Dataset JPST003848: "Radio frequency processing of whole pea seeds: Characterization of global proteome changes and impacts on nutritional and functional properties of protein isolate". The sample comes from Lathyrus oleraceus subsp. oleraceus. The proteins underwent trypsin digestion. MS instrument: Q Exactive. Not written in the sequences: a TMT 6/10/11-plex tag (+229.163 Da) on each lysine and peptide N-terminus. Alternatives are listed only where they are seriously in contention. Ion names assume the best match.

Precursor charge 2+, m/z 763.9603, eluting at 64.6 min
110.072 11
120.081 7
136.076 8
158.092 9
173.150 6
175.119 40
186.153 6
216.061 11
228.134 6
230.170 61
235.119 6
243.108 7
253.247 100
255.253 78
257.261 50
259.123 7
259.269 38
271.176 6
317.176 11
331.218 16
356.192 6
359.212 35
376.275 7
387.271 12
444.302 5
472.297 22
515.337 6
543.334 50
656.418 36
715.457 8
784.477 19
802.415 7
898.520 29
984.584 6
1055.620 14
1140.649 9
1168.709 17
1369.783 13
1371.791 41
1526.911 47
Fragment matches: 175.119 (y1 +R) | 387.271 (y3 +VL) | 984.584 (y8) | 1055.620 (y9 +A) | 1168.709 (y10 +L) | 359.212 (b1 +E) | 472.297 (b2 +L) | 543.334 (b3 +A) | 656.418 (b4 +I) | 784.477 (b5 +Q) | 898.520 (b6 +N) | 1140.649 (b8 +IE) | 158.092 (y1-NH3) | 271.176 (y2-NH3) | 331.218 (a1) | 444.302 (a2) | 515.337 (a3) | 1526.911 (p) | 356.192 (internal IQN) | 230.170 (tag ion)
Candidate: ELAIQNIEVLR
Reliability: confident, 99%
Elemental formula: C65[13C]4H120N17[15N]O20 | Precursor mass error: +1.9 ppm | Intensity explained: 51% | Cleavages seen: 8 of 10 | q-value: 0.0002 | Protein: RNA helicase (KIW84_062095, A0A9D5A7U9) | Neutral mass: 1525.906 Da | Residues whose order the peaks leave open: I7-E8, V9-L10